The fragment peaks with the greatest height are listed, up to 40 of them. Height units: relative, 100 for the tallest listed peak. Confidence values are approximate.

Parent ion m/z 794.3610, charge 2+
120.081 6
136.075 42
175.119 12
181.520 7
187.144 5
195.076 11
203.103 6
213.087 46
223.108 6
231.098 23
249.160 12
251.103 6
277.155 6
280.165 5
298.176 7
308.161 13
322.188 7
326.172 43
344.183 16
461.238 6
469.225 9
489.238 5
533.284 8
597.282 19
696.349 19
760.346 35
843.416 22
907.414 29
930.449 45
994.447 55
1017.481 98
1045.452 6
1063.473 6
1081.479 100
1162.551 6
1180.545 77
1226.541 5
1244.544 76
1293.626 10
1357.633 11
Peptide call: ETIYSSFYQM[+15.9949]FR
How sure: 99%
Formula: C73H102N16O22S
Theoretical neutral mass: 1586.7075 Da
Precursor error: -0.1 ppm
Neutral mass: 1586.707 Da
Fragment annotation:
mz,ion
120.081,Imm-F
136.075,Imm-Y
175.119,y1
203.103,a2
213.087,b2-18
223.108,int(YS-28)
231.098,b2
249.160,int(IY-28)
251.103,int(YS)
277.155,int(IY)
322.188,y2
326.172,b3-18
344.183,b3
469.225,y3
489.238,b4-18
533.284,y4-64
597.282,y4
696.349,y5-64
760.346,y5
843.416,y6-64
907.414,y6
930.449,y7-64
994.447,y7
1017.481,y8-64
1063.473,y8-18
1081.479,y8
1180.545,y9-64
1226.541,y9-18
1244.544,y9
1293.626,y10-64
1357.633,y10

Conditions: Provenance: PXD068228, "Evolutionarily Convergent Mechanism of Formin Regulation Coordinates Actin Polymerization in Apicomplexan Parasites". The analysed material came from Toxoplasma gondii ME49. Sample details: strain: ME49; extract: in-gel tryptic digest. Digestion was done with trypsin. MS/MS acquired on Orbitrap Eclipse.